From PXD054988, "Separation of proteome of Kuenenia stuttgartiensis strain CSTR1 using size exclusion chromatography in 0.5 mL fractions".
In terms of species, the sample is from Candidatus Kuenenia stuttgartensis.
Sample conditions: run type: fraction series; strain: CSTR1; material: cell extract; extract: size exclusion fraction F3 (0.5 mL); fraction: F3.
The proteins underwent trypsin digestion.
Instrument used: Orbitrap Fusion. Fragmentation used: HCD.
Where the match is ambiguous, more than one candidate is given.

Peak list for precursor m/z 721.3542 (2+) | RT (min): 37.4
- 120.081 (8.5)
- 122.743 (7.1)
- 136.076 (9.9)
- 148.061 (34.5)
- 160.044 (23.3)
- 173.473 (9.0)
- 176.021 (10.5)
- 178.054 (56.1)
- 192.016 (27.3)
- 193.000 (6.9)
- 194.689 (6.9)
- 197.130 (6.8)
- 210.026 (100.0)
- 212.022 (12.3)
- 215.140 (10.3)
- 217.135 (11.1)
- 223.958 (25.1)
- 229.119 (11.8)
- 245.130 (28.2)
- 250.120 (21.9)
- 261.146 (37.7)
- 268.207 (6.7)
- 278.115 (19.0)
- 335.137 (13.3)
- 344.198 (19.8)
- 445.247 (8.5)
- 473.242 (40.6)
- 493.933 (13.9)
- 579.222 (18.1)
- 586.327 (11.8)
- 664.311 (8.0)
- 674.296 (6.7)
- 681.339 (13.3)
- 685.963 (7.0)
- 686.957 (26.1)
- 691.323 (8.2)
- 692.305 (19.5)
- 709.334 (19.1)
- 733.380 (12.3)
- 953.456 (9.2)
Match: NYGFGGIPFVEIE
Confidence in the match: 0.99
PTMs: none; Calculated monoisotopic mass: 1440.6925 Da; Backbone bonds with an ion: 6 of 12; Taxon: Kuenenia stuttgartiensis; Precursor neutral mass: 1440.694 Da; Peptide ends: one end was not made by the enzyme; Order not shown by the fragments: N1-Y2, F4-I7, P8-F9, V10-E11
Assignments: immonium F (120.08), immonium Y (136.08), y1 (148.06), a2 (250.12), y2 (261.15), b2 (278.12), b3 (335.14), internal PFV (344.20), internal PFVE (473.24), b6-NH3 (579.22), internal PFVEI (586.33), a7 (681.34), b7-H2O (691.32), b7-NH3 (692.31), b7 (709.33), y6 (733.38), b9 (953.46)